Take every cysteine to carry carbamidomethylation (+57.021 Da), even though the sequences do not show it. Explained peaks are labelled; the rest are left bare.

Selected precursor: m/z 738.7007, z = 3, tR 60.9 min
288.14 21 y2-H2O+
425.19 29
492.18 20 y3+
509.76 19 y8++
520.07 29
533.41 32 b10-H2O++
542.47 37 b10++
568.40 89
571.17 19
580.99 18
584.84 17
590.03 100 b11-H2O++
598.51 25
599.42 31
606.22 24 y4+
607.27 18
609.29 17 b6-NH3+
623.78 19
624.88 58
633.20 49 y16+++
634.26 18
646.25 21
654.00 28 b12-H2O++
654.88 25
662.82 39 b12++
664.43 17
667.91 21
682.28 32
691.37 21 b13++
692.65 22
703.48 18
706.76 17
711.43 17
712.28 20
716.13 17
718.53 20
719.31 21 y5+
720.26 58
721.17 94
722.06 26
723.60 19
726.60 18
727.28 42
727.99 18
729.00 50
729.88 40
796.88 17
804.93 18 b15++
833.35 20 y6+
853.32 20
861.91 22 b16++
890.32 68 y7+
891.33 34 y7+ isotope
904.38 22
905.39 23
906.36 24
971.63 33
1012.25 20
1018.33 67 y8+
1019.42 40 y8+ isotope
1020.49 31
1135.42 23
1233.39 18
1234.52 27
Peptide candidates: {"FLGHNGEINTIQGNLNWMR": "90%"}
Modifications: none | Chemical formula: C97H148N30O28S | Theoretical neutral mass: 2213.0800 Da | Backbone bonds with an ion: 8 of 18 | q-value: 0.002

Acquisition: Proteolysis: trypsin. Fragmented using CID. Low-resolution MS/MS; allow 0.5 m/z on fragment masses.